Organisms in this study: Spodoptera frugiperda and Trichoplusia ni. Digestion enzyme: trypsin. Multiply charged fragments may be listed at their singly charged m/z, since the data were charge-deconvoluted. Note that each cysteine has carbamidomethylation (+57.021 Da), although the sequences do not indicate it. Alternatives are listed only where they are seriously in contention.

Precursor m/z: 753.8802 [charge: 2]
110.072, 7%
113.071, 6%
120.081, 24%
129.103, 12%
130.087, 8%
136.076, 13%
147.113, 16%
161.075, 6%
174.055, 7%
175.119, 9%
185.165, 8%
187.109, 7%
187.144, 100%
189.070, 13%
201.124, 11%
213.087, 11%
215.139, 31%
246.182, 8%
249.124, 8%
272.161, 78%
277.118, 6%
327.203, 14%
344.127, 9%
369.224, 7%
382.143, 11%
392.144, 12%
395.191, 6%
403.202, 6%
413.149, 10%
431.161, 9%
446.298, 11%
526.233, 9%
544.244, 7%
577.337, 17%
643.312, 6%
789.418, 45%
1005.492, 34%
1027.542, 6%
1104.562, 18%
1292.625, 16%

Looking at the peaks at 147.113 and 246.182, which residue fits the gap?
Measured gap 99.069 versus residue mass 99.068: a match to valine (V).

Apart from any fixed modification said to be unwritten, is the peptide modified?
No, there is none to report.

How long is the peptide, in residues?
The peptide is 14 residues long.

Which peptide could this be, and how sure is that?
{"TLGMVSEPDMSIVK": 0.99}

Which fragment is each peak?
129.103	y1-H2O
130.087	y1-NH3
147.113	y1
161.075	int(GM-CO)
187.109	int(VS)
187.144	a2
189.070	int(GM)
201.124	int(SI)
213.087	int(PD)
215.139	b2
246.182	y2
272.161	b3
344.127	int(PDM)
403.202	b4
431.161	int(PDMS)
446.298	y4
544.244	int(PDMSI)
577.337	y5
643.312	int(PDMSIV)
789.418	y7
1005.492	y9
1104.562	y10
1292.625	y12